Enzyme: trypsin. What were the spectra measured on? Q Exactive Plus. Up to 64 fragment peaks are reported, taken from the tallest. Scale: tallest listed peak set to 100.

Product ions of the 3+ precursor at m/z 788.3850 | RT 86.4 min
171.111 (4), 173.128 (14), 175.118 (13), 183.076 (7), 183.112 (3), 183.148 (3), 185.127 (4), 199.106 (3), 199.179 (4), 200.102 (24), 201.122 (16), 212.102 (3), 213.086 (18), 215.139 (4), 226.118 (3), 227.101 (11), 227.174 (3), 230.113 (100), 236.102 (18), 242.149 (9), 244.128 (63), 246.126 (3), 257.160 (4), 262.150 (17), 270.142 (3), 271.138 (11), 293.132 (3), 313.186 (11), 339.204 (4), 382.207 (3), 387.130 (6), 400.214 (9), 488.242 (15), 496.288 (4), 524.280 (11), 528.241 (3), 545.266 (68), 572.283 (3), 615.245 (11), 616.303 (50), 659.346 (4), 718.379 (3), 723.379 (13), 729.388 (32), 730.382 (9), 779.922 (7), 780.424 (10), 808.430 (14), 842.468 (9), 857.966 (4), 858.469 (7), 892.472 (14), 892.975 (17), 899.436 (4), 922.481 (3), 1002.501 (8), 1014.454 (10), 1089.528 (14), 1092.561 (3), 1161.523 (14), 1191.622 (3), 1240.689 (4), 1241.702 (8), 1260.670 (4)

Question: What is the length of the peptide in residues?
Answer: 21 amino acid residues.

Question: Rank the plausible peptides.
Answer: AQLSPEC[+57.0215]IDFLSC[+57.0215]LLAGPESR
Confidence: 99%
Next best: none in contention

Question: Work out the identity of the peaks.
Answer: 175.12: y1 | 262.15: y2 | 488.24: y4 | 545.27: y5 | 616.30: y6 | 729.39: y7 | 842.47: y8 | 1002.50: y9 | 1089.53: y10 | 200.10: b2 | 313.19: b3 | 400.21: b4 | 1014.45: b9 | 1161.52: b10 | 528.24: y5-NH3 | 183.08: b2-NH3 | 382.21: b4-H2O | 226.12: internal-AGP | 242.15: internal-LAG | 339.20: internal-LAGP | 387.13: internal-PEC[+57.0215] | 615.25: internal-PEC[+57.0215]ID

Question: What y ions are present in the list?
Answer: y1, y2, y4, y5, y6, y7, y8, y9 and y10.

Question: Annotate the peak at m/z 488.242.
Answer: The peak at m/z 488.242 belongs to y4, i.e. the last 4 residues (PESR), charge 1+.